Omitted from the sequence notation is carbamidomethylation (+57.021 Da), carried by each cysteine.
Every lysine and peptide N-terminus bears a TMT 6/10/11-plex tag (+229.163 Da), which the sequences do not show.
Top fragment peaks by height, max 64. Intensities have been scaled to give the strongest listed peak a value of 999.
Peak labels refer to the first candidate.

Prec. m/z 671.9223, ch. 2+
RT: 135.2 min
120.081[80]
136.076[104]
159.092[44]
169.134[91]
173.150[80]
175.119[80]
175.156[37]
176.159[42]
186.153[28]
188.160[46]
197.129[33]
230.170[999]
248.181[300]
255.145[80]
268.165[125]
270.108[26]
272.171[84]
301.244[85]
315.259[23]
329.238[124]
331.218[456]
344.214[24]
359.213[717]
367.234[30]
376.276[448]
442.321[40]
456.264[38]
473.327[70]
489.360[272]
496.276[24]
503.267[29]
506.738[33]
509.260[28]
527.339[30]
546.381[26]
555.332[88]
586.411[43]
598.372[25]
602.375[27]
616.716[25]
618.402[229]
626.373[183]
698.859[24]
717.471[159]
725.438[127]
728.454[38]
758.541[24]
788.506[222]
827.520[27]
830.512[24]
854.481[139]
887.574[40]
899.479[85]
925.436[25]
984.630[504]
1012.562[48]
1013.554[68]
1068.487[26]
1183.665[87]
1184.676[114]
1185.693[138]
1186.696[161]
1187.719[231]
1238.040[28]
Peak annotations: y1 +K (376.276); y2 +L (489.360); y3 +E (618.402); y4 +V (717.471); y5 +A (788.506); y6 +V (887.574); y7 +P (984.630); b1 +E (359.213); b2 +P (456.264); b3 +V (555.332); b4 +A (626.373); b5 +V (725.438); b6 +E (854.481); a1 (331.218); a3 (527.339); a4 (598.372); internal PV-CO (169.134); internal PV (197.129); internal PVA (268.165); internal PVAV (367.234); internal PVAVE (496.276); cleaved tag (230.170)
Suggested sequence: EPVAVELK (0.99)
Modifications: only the fixed ones
Calculated mass: 1341.8273 Da
Precursor error: +2.0 ppm
Explained intensity: 64%
Cleavages seen: 7 of 7
Organism: Homo sapiens
Peptide ends: one end was not made by the enzyme
Stretches of unproven order: none

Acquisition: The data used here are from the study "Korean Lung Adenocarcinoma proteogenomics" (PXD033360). In terms of species, the sample is from Homo sapiens. The peptides come from proteins digested with trypsin. Run on Q Exactive, fragmented with HCD.